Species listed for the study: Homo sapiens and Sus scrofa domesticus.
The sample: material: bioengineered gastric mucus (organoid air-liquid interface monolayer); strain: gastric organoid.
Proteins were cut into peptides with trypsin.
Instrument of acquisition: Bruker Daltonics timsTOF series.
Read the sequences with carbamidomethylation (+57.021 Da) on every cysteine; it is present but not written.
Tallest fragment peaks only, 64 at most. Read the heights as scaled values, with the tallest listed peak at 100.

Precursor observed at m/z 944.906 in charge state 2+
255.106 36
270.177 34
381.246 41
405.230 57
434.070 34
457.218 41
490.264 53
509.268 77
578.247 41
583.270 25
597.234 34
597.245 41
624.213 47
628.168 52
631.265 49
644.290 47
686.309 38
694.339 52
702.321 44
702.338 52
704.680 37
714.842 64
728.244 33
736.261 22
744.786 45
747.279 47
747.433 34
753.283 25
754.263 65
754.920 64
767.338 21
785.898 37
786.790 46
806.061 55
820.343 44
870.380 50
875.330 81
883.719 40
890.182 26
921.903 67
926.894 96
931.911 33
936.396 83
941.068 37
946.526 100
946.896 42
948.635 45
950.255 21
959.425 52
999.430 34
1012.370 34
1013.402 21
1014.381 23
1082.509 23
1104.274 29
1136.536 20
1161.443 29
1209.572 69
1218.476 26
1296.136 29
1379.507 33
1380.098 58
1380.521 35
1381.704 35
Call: none found